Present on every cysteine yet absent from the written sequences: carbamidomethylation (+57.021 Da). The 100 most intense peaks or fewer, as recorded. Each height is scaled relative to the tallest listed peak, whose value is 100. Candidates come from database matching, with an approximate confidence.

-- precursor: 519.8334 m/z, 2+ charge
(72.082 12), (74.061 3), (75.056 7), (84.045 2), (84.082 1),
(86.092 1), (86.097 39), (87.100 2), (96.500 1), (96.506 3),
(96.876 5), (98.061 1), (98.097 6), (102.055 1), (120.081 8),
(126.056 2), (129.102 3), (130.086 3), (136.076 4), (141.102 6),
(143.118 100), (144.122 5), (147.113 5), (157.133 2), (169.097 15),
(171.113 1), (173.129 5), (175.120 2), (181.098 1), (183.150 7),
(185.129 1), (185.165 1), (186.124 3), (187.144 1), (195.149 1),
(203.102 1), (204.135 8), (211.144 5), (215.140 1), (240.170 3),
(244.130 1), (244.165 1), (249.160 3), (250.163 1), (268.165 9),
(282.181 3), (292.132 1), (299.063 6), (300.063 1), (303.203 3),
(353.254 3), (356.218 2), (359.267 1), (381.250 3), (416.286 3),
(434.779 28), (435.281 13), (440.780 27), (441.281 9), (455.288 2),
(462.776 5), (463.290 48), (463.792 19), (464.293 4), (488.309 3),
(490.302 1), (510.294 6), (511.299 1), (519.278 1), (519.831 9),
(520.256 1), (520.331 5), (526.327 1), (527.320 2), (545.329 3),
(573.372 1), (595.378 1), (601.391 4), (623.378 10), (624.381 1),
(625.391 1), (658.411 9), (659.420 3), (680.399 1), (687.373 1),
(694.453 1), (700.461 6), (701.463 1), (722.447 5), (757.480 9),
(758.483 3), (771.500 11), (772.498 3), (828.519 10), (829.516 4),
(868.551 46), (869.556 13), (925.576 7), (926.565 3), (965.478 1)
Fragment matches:
- y(1) +K, 147.113
- y(3) +LV, 359.267
- y(4) +G, 416.286
- y(6) +EL, 658.411
- y(7) +V, 757.480
- y(9) +AP, 925.576
- y(9)++, 463.290
- b(2) +IA, 185.129
- b(3) +P, 282.181
- b(4) +V, 381.250
- b(5) +E, 510.294
- b(6) +L, 623.378
- b(7) +G, 680.399
- y(1)-H2O, 129.102
- y(1)-NH3, 130.086
- a(2), 157.133
- a(4), 353.254
- a(6), 595.378
- precursor++, 519.831
- internal APV, 268.165
- imm V, 72.082
- imm E-H2O, 84.045
- imm K-NH3, 84.082
- imm L/I, 86.097
- imm E, 102.055
- imm L/I isotope, 87.100
- y(9)++ isotope, 463.792
- y(9)++ 2nd isotope, 464.293
- b(5) isotope, 511.299
- precursor++ isotope, 520.331
- b(6) isotope, 624.381
- y(6) isotope, 659.420
- y(7) isotope, 758.483
Putative IDs:
- IAPVELGLVK (0.40)
- IAVPELGLVK (0.35)
Two adjacent residues could be the other way round.
Observed mass: 1037.652 Da

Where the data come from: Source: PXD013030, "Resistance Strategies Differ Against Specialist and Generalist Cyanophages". Recorded for this sample: organism: Synechococcus; treatment: cyanophage infection. Cleavage enzyme: trypsin. Peptides were fragmented with HCD and the spectra were recorded on Q Exactive.